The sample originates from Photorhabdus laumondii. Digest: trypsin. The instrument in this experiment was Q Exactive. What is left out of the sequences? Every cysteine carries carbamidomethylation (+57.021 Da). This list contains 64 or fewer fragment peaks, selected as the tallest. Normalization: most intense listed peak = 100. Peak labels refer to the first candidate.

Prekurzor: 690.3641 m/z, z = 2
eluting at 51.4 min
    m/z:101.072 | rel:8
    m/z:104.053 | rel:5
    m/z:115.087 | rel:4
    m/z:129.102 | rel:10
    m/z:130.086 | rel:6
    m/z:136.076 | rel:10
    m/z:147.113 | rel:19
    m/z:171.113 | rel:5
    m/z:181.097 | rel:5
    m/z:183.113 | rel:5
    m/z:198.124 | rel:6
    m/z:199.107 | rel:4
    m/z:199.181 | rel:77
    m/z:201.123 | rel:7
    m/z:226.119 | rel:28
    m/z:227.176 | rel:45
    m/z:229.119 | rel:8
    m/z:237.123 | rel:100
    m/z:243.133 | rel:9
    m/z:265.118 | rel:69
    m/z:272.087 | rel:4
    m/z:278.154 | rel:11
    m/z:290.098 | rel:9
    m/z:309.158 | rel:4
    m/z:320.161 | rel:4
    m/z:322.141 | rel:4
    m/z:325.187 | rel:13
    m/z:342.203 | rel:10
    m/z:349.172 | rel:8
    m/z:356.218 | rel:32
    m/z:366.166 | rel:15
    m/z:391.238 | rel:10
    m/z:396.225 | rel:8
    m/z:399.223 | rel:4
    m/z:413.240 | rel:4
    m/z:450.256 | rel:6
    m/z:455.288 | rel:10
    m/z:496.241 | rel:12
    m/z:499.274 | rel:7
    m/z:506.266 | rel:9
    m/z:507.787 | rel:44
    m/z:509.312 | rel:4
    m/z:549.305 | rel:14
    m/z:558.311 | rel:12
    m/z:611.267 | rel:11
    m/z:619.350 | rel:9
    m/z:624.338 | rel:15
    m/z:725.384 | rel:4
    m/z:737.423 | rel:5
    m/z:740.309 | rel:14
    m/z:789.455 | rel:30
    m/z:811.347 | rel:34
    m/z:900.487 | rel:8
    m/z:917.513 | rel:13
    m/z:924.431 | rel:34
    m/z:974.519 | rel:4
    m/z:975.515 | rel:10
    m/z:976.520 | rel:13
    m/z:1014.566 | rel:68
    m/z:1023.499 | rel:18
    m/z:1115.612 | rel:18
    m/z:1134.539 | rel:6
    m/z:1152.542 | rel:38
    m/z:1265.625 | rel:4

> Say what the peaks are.
147.113 is y1 +K | 278.154 is y2 +M | 391.238 is y3 +I | 506.266 is y4 +D | 619.350 is y5 +L | 789.455 is y7 +VA | 917.513 is y8 +Q | 1014.566 is y9 +P | 507.787 is y9^2 | 1115.612 is y10 +T | 558.311 is y10^2 | 265.118 is b2 +TY | 366.166 is b3 +T | 129.102 is y1-H2O | 130.086 is y1-NH3 | 900.487 is y8-NH3 | 450.256 is y8-H2O^2 | 499.274 is y9-NH3^2 | 549.305 is y10-H2O^2 | 237.123 is a2 | 171.113 is internal VA | 181.097 is internal TP-H2O | 198.124 is internal PQ-CO | 199.107 is internal TP | 201.123 is internal LD-CO | 226.119 is internal PQ | 229.119 is internal LD | 325.187 is internal PQV | 342.203 is internal LDI | 396.225 is internal PQVA | 399.223 is internal VALD | 413.240 is internal ALDI | 509.312 is internal PQVAL | 624.338 is internal PQVALD | 101.072 is immonium Q | 104.053 is immonium M | 136.076 is immonium Y

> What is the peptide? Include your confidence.
TYTPQVALDIMK (prob. 99%)
Likely interfering peptide: IIEVLAEDFSDK (2+), giving 227.176 is b2 | 349.172 is y3 | 356.218 is b3 | 455.288 is b4 | 496.241 is y4 | 611.267 is y5 | 740.309 is y6 | 811.347 is y7 | 924.431 is y8 | 1023.499 is y9 | 1152.542 is y10 | 1265.625 is y11